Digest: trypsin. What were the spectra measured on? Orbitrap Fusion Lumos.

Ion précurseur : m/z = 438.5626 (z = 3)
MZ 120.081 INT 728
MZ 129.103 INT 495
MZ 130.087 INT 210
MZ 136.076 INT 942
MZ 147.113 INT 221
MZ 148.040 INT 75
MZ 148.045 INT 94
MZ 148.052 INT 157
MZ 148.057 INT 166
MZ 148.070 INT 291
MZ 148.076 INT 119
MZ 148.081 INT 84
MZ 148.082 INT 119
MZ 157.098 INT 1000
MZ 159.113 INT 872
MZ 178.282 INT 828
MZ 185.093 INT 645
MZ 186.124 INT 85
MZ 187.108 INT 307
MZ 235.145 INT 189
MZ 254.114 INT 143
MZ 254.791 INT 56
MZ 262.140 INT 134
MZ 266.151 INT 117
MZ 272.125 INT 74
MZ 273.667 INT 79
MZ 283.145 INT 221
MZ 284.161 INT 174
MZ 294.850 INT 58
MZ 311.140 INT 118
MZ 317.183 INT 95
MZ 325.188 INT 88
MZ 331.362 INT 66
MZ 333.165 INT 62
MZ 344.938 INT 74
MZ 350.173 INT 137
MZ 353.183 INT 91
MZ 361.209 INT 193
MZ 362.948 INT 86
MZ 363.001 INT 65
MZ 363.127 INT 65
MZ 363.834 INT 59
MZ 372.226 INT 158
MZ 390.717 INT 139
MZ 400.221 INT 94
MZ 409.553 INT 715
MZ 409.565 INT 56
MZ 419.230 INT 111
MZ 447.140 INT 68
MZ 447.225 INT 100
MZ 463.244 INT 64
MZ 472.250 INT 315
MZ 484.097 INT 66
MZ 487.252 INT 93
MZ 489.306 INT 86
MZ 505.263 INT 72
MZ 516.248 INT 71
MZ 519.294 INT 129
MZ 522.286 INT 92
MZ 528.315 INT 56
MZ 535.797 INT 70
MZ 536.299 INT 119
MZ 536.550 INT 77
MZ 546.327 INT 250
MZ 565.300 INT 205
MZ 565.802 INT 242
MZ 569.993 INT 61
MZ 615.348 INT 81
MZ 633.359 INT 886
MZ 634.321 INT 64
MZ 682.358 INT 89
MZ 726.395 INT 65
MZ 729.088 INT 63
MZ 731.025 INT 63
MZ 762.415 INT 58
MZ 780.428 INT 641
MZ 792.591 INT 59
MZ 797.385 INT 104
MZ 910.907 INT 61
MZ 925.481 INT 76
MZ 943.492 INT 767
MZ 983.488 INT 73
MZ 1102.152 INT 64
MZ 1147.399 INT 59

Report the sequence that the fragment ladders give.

The precursor ion at m/z 438.5626 carries charge 3+, so its neutral mass is 1312.666 Da.

y series, read from the C-terminus, starting from water plus a proton (19.018):
y1 147.113: +128.095 = K
y2 262.140: +115.027 = D
y3 361.209: +99.069 = V
y4 489.306: +128.097 = K
y5 546.327: +57.021 = G
y6 633.359: +87.032 = S
y7 780.428: +147.069 = F
y8 943.492: +163.064 = Y
Gap between the last y ion and the whole peptide (MH+): 370.18 = a gap, not read here

b ladder (N-terminus first), start = proton (1.007):
b2 185.093: +184.086 = a gap consistent with P + S
b3 272.125: +87.032 = S

Across the two ladders, b 272.125 to the complement of y 943.492: 99.06 = V

Together the steps give [184.086 Da]SVYFSGKVDK, with each open stretch written as its mass.

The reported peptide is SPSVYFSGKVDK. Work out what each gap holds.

Gap 184.086 -> SP (184.085)
Whole peptide: calculated 1312.666 Da, measured 1312.666.

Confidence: almost certain
Interpreted peaks: a2 at 157.10 | immonium Y at 136.08 | y6 at 633.36 | SV-CO internal at 159.11 | y8 at 943.49 | immonium F at 120.08 | y11+++ at 409.55 | b2 at 185.09 | y7 at 780.43 | y1-H2O at 129.10 | y8++ at 472.25 | SV internal at 187.11 | y5 at 546.33 | y10++ iso1 at 565.80 | y1 at 147.11 | YF-CO internal at 283.15 | y1-NH3 at 130.09 | y10++ at 565.30 | y3 at 361.21 | PSV internal at 284.16 | SGKV internal at 372.23 | b3-H2O at 254.11 | y7++ at 390.72 | SVY internal at 350.17 | y2 at 262.14 | YF internal at 311.14 | PSV-H2O internal at 266.15 | PSVY internal at 447.23 | y6++ at 317.18 | GKVD internal at 400.22 | b4-H2O at 353.18 | y4 at 489.31 | GK internal at 186.12 | y6-H2O at 615.35 | y5++ at 273.67 | y8-H2O at 925.48 | b3 at 272.13 | b5-H2O at 516.25 | y8-H2O++ at 463.24 | y7-H2O at 762.42 | y5-H2O at 528.32